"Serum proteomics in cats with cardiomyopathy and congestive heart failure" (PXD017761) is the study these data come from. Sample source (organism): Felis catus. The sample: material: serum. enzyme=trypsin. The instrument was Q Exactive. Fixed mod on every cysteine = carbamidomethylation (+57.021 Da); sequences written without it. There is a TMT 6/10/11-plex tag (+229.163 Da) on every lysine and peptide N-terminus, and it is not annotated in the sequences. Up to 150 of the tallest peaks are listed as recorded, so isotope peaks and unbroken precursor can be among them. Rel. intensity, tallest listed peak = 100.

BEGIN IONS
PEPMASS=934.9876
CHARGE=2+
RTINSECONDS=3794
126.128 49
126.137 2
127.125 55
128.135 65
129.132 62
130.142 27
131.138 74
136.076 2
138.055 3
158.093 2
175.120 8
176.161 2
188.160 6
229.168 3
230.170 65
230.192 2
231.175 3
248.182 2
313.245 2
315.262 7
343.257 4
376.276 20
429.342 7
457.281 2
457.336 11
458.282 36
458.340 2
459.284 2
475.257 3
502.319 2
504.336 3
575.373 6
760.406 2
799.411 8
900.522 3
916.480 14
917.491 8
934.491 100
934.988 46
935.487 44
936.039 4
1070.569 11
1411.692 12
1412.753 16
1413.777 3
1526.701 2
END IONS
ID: IDPEDGSTSYAQK
P(correct): 0.99
Modifications: only the fixed ones
Formula: C75[13C]8H131N17[15N]2O29
Theoretical neutral mass: 1867.9569 Da
Mass error: +2.0 ppm
Residues the ladder does not order: P3-D5, G6-Y10
Assigned peaks:
376.276	y1
504.336	y2
575.373	y3
1070.569	y8
1411.692	y11
343.257	b1
458.282	b2
799.411	b5
315.262	a1
934.988	prec 2+
136.076	imm. Y
230.170	whole tag
126.128	tag reporter
126.137	tag reporter
127.125	tag reporter
128.135	tag reporter
129.132	tag reporter
130.142	tag reporter
131.138	tag reporter
231.175	whole tag iso1
459.284	b2 iso1
935.487	prec 2+ iso1